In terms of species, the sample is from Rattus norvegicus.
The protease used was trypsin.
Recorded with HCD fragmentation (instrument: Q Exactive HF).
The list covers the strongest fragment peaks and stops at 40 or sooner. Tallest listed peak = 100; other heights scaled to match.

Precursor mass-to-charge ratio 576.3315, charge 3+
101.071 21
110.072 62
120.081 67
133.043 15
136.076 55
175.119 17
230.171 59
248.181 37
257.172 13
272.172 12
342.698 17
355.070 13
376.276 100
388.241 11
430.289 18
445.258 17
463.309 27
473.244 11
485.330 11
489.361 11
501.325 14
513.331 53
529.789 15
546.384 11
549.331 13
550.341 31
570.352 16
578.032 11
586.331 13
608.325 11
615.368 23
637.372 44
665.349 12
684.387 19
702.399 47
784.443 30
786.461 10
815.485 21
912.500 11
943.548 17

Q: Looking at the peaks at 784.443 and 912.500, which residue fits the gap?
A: Spacing 128.057 -> glutamine (Q), residue mass 128.059.

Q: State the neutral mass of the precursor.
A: 1725.973 Da, found by subtracting 1.00728 from the m/z and multiplying the difference by 3.

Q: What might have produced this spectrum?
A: [TMT6plex]-SAINSLQFSSSK[TMT6plex] (99%)

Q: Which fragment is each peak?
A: 101.071 = imm Q, 120.081 = imm F, 230.171 = cleaved tag, 376.276 = y1, 388.241 = b2, 463.309 = y2, 501.325 = b3, 550.341 = y3, 615.368 = b4, 637.372 = y4, 684.387 = b5-H2O, 702.399 = b5, 784.443 = y5, 815.485 = b6, 912.500 = y6, 943.548 = b7

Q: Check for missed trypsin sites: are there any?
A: There are none.

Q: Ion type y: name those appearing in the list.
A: y1, y2, y3, y4, y5 and y6.

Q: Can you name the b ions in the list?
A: b2, b3, b4, b5, b6 and b7.

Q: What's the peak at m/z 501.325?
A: That peak, m/z 501.325, is b3: the first 3 residues (SAI), charge 1+.